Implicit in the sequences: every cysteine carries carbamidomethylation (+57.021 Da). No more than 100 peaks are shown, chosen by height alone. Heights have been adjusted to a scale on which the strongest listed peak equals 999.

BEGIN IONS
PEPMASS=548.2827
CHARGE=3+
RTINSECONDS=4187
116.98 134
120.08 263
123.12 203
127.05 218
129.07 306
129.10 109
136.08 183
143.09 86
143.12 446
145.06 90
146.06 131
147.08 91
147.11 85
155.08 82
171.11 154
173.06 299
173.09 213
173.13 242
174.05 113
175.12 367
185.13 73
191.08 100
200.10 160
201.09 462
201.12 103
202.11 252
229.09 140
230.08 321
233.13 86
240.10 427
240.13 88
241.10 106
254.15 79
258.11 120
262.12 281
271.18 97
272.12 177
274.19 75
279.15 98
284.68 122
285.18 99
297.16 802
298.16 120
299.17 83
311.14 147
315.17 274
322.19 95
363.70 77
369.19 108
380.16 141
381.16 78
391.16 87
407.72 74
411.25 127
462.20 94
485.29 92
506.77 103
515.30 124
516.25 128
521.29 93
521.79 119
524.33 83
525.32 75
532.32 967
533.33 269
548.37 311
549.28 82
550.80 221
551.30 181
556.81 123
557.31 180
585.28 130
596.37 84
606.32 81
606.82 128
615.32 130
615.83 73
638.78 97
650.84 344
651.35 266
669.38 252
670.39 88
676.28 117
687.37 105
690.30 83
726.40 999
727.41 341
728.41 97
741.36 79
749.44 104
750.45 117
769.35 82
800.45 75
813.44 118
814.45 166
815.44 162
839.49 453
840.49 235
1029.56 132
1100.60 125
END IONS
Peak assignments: 175.12 y1 +R, 322.19 y2 +F, 532.32 y4 +PI, 669.38 y5 +H, 726.40 y6 +G, 363.70 y6++, 839.49 y7 +L, 1029.56 y8 +W(kyn), 1100.60 y9 +A, 550.80 y9++, 615.32 y10++ +E, 650.84 y11++ +A, 173.06 b2 +GD, 230.08 b3 +G, 515.30 y4-NH3, 506.77 y8-NH3++, 606.32 y10-H2O++, 606.82 y10-NH3++, 145.06 a2, 272.12 int(AEA), 391.16 int(EAW(kyn)), 462.20 int(AEAW(kyn)), 120.08 Imm-F, 533.33 y4 M+1, 551.30 y9++ M+1, 615.83 y10++ M+1, 651.35 y11++ M+1, 670.39 y5 M+1, 727.41 y6 M+1, 728.41 y6 M+2, 840.49 y7 M+1
Best candidate: GDGIAEAW(kyn)LGHPIFR
Confidence: 0.90
Monoisotopic mass: 1641.8263 Da; Error: -0.0 ppm; Share of listed intensity explained: 42%; Cleavages seen: 12 of 14; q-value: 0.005; From protein: Photosystem II CP47 reaction center protein (psbB, D1J718); Order taken from the database: G1-D2, P12-I13

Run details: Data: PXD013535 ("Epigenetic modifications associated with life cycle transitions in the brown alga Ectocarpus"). Derived from Ectocarpus siliculosus. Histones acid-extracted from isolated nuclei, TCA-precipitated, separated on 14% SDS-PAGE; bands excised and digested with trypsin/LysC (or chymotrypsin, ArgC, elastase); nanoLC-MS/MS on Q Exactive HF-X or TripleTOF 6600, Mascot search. Sample conditions: strain: Ec32; material: histones from isolated nuclei; extract: acid-extracted histones, SDS-PAGE gel band, protease digest. Digestion was done with trypsin. How were the spectra acquired? On Q Exactive HF-X, using HCD.